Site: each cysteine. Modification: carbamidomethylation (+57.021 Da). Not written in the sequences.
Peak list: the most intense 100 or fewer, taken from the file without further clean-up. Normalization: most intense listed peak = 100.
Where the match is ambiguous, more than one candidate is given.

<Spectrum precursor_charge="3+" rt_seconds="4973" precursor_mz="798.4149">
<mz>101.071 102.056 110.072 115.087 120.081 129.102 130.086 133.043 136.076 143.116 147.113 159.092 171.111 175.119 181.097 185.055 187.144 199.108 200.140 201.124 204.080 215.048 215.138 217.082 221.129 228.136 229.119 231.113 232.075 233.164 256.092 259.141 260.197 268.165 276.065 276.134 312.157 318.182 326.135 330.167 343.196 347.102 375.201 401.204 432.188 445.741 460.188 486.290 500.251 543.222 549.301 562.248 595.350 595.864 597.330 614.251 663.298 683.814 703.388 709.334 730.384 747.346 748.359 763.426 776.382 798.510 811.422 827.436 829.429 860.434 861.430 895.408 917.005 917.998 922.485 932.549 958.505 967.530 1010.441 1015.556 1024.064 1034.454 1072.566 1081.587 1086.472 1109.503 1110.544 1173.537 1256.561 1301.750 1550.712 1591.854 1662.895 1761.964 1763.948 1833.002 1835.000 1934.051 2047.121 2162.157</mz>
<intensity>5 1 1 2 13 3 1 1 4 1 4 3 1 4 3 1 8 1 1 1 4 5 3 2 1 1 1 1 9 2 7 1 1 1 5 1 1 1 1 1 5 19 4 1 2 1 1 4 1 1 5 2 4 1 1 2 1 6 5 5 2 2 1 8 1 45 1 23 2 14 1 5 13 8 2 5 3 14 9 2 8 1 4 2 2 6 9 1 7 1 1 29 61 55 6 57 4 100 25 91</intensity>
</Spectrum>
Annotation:
175.119 → y1 +R
932.549 → y8
595.350 → y10^2 +TR
703.388 → y12^2 +SE
1591.854 → y13 +W
1662.895 → y14 +A
1761.964 → y15 +V
1833.002 → y16 +A
917.005 → y16^2
1934.051 → y17 +T
967.530 → y17^2
2047.121 → y18 +L
1024.064 → y18^2
2162.157 → y19 +D
1081.587 → y19^2
232.075 → b2 +AC
347.102 → b3 +D
460.188 → b4 +L
259.141 → y2-17
1015.556 → y18-17^2
1072.566 → y19-18^2
543.222 → b5-18
614.251 → b6-18
204.080 → a2
432.188 → a4
143.116 → AV-28 internal
171.111 → AV internal
187.144 → LT-28 internal
201.124 → DL-28 internal
215.138 → LT internal
217.082 → SE internal
229.119 → DL internal
268.165 → PAV internal
276.065 → CD internal
312.157 → DLT-18 internal
330.167 → DLT internal
343.196 → TAVA internal
401.204 → DLTA internal
102.056 → E immonium
133.043 → C(cam) immonium
136.076 → Y immonium
159.092 → W immonium
Best candidate: ACDLTAVAWSETRPAVLYLTR
Estimated confidence: near certain, 99%
Chemical formula: C106H169N29O32S | Calculated monoisotopic mass: 2392.2209 Da | Error: +0.8 ppm | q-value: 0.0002 | Neutral mass: 2392.223 Da | Residues the ladder does not order: A1-C2, S10-E11, T12-R13, P14-T20

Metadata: The sample comes from Drosophila melanogaster. Sample conditions: strain: w1118; material: sperm from seminal vesicles; time: 7 days old; medium: cornmeal medium. The protein sample was treated with trypsin for digestion. The peptides were measured on Q Exactive.